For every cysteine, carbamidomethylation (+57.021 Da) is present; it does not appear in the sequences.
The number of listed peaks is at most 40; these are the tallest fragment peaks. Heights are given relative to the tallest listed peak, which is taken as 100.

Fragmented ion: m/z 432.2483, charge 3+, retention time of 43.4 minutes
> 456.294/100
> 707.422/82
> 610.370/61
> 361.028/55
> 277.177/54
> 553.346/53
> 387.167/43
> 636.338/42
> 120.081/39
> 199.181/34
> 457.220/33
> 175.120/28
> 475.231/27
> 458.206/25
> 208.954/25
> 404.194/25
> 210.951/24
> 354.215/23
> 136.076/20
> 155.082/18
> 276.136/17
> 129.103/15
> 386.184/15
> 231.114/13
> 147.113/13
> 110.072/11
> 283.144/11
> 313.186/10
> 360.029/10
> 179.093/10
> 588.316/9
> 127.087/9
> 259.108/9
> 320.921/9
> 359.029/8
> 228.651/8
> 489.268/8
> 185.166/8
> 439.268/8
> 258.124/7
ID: QFQALPGPPALR [0.99]
PTMs: none
Chemical formula: C60H95N17O15
Calculated monoisotopic mass: 1293.7194 Da
Share of listed intensity explained: 69%
Protein: Stabilizer of axonemal microtubules 5 (SAXO5, Q8NA69)
Observed mass: 1293.723 Da
Order not shown by the fragments: Q1-F2, P9-L11
What each peak is: 120.081 (imm F), 127.087 (int(PG-28)), 155.082 (int(PG)), 175.120 (y1), 228.651 (y4^2), 258.124 (b2-18), 259.108 (b2-17), 276.136 (b2), 277.177 (y5^2), 313.186 (int(QAL)), 354.215 (y7^2), 386.184 (b3-18), 387.167 (b3-17), 404.194 (b3), 439.268 (y4-17), 456.294 (y4), 457.220 (b4-18), 458.206 (b4-17), 475.231 (b4), 553.346 (y5), 588.316 (b5), 610.370 (y6), 707.422 (y7)

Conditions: The biological source of the sample is Homo sapiens. Proteins were cut into peptides with trypsin. Fragmentation = HCD.